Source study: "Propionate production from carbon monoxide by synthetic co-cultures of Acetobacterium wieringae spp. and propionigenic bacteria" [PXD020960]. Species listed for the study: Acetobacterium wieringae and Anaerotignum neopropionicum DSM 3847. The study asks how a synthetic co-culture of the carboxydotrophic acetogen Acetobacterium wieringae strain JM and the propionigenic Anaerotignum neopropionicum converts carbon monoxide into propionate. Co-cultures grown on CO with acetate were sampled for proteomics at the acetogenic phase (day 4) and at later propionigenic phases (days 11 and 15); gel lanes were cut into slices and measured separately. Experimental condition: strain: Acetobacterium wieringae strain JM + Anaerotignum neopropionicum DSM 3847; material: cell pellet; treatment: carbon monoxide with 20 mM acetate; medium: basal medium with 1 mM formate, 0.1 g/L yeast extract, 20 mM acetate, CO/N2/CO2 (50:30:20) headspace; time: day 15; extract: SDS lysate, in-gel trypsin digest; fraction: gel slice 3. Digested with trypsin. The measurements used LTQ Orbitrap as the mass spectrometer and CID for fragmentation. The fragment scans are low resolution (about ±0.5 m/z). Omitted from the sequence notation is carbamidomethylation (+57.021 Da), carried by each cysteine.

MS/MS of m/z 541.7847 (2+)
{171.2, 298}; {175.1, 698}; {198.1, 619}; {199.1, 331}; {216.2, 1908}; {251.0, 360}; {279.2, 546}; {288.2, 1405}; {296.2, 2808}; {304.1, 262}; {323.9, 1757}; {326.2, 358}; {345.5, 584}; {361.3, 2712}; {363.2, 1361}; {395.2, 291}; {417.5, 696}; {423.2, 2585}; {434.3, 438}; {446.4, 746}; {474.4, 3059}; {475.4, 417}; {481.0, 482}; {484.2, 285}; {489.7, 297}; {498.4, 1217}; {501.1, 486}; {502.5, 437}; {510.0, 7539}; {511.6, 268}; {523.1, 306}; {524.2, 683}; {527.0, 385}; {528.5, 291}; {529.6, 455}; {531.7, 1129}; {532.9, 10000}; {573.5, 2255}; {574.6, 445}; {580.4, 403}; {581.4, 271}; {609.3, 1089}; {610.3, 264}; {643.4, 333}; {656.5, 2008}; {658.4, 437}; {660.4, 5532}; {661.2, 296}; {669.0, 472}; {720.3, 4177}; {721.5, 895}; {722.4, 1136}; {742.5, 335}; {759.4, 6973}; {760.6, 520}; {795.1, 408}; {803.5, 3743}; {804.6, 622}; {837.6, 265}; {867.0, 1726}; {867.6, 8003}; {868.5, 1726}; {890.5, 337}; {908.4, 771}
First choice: SKFM(ox)VIGER [almost certain]
PTMs: oxidation on M4; Elemental formula: C47H79N13O14S; Bonds covered: 8 of 8; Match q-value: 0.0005; Measured neutral mass: 1081.555 Da
Assignments:
- 175.1: y1
- 304.1: y2
- 361.3: y3
- 474.4: y4
- 573.5: y5
- 720.3: y6
- 867.6: y7
- 498.4: y8++
- 216.2: b2
- 363.2: b3
- 609.3: b5
- 722.4: b6
- 908.4: b8
- 198.1: b2-H2O
- 890.5: b8-H2O
- 532.9: precursor-H2O++
- 475.4: y4 13C
- 574.6: y5 13C
- 610.3: b5 13C
- 721.5: y6 13C
- 868.5: y7 13C